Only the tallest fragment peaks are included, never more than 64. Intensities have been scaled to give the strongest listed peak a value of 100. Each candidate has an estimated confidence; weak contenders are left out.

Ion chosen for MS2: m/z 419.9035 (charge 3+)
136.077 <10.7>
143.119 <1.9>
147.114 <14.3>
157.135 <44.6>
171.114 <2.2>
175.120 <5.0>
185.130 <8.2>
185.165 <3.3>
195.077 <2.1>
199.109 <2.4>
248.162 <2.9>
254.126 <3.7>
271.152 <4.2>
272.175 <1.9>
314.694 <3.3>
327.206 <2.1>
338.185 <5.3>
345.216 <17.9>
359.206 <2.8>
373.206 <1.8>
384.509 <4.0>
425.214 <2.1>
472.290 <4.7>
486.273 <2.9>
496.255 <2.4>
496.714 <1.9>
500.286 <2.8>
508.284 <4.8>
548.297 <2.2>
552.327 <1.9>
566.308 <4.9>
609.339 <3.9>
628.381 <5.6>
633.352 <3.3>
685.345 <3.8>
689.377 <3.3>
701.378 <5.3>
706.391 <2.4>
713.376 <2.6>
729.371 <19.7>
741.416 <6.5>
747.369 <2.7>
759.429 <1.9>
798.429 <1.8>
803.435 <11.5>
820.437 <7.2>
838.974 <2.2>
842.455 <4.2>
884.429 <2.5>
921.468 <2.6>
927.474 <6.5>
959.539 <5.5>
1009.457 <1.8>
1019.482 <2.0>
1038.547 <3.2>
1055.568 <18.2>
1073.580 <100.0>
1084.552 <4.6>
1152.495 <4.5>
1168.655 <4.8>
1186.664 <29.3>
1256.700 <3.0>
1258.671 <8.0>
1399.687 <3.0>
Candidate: ALNRPPTYPTK
Match probability: 99%
Alternative assignments: nothing close
PTMs: none | Bonds covered: 9 of 10 | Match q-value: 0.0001 | From protein: Eukaryotic translation initiation factor 5 (EIF5, P55010) | Position in protein: 45-55 | Observed mass: 1256.689 Da | Order not fixed by the main ion series: P6-T7
Peak assignments:
136.077 <10.7> (immonium Y)
143.119 <1.9> (?)
147.114 <14.3> (y1)
157.135 <44.6> (a2)
171.114 <2.2> (int PT-CO)
175.120 <5.0> (?)
185.130 <8.2> (b2)
185.165 <3.3> (?)
195.077 <2.1> (?)
199.109 <2.4> (int PT)
248.162 <2.9> (y2)
254.126 <3.7> (?)
271.152 <4.2> (int NR)
272.175 <1.9> (?)
314.694 <3.3> (?)
327.206 <2.1> (y3-H2O)
338.185 <5.3> (?)
345.216 <17.9> (y3)
359.206 <2.8> (?)
373.206 <1.8> (?)
384.509 <4.0> (?)
425.214 <2.1> (?)
472.290 <4.7> (?)
486.273 <2.9> (?)
496.255 <2.4> (?)
496.714 <1.9> (?)
500.286 <2.8> (?)
508.284 <4.8> (y4)
548.297 <2.2> (?)
552.327 <1.9> (b5)
566.308 <4.9> (?)
609.339 <3.9> (?)
628.381 <5.6> (?)
633.352 <3.3> (?)
685.345 <3.8> (?)
689.377 <3.3> (?)
701.378 <5.3> (?)
706.391 <2.4> (?)
713.376 <2.6> (?)
729.371 <19.7> (?)
741.416 <6.5> (?)
747.369 <2.7> (?)
759.429 <1.9> (?)
798.429 <1.8> (?)
803.435 <11.5> (y7)
820.437 <7.2> (?)
838.974 <2.2> (?)
842.455 <4.2> (?)
884.429 <2.5> (?)
921.468 <2.6> (?)
927.474 <6.5> (?)
959.539 <5.5> (y8)
1009.457 <1.8> (?)
1019.482 <2.0> (?)
1038.547 <3.2> (?)
1055.568 <18.2> (y9-H2O)
1073.580 <100.0> (y9)
1084.552 <4.6> (?)
1152.495 <4.5> (?)
1168.655 <4.8> (y10-H2O)
1186.664 <29.3> (y10)
1256.700 <3.0> (?)
1258.671 <8.0> (?)
1399.687 <3.0> (?)

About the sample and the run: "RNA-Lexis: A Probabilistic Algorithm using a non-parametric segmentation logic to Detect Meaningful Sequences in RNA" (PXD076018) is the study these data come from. The sample was prepared from Homo sapiens. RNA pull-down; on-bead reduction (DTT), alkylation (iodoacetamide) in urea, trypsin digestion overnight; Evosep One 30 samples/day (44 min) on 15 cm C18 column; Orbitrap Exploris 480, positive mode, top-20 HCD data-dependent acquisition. Proteolytic enzyme: trypsin. Data acquired on Orbitrap Exploris 480. Charge deconvolution was applied to those fragments whose charge was readable.